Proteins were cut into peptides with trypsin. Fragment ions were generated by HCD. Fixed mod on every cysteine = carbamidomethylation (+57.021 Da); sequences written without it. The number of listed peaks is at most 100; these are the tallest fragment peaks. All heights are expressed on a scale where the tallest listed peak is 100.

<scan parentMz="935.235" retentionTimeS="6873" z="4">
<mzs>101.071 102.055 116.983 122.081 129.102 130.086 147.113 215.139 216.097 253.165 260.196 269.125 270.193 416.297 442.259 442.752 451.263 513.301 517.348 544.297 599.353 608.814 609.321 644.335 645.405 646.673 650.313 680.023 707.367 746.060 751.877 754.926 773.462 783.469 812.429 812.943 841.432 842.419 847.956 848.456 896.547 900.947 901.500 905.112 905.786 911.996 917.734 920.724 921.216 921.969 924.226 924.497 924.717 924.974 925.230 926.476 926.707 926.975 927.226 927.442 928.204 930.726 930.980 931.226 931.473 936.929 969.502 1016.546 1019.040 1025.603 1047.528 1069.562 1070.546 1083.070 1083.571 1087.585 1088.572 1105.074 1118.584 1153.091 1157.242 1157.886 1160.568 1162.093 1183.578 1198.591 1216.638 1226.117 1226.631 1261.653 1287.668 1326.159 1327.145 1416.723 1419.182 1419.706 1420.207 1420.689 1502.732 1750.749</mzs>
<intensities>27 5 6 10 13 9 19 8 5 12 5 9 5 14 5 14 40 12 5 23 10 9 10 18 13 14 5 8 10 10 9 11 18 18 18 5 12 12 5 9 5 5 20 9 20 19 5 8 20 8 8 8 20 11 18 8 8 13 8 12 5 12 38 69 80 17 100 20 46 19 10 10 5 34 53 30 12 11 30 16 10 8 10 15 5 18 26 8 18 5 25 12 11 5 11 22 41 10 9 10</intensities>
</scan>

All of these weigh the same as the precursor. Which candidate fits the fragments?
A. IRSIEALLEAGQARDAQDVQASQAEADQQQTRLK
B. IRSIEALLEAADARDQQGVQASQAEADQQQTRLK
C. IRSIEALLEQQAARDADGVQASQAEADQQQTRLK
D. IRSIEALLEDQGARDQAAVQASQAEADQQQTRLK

A

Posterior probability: 99%
Assignments:
101.071 Q immonium
102.055 E immonium
129.102 y1-H2O+
130.086 y1-NH3+
147.113 y1+
216.097 internal SQ
253.165 b2-NH3+
260.196 y2+
270.193 b2+
416.297 y3+
442.259 y7-H2O++
442.752 y7-NH3++
451.263 y7++
513.301 b9++
517.348 y4+
544.297 y9++
599.353 b5+
608.814 y10++
609.321 y10++ isotope
644.335 y11++
645.405 y5+
646.673 b18+++
746.060 b21+++
751.877 y13++
754.926 b14++
773.462 y6+
783.469 b7+
812.429 b15++
841.432 b24+++
842.419 y15-H2O++
847.956 b16++
848.456 b16++ isotope
896.547 b8+
900.947 y16++
905.112 y25+++
911.996 b17++
930.726 prec-H2O++++
930.980 prec-NH3++++
931.226 prec-NH3++++ isotope
931.473 prec-NH3++++ 2nd isotope
969.502 b18++
1016.546 y8+
1019.040 b19++
1025.603 b9+
1069.562 y9-H2O+
1070.546 y9-NH3+
1083.070 b20++
1083.571 b20++ isotope
1087.585 y9+
1118.584 b21++
1153.091 b22-H2O++
1162.093 b22++
1216.638 y10+
1226.117 b23++
1261.653 b24++
1287.668 y11+
1326.159 b25++
1419.182 b27++
1502.732 y13+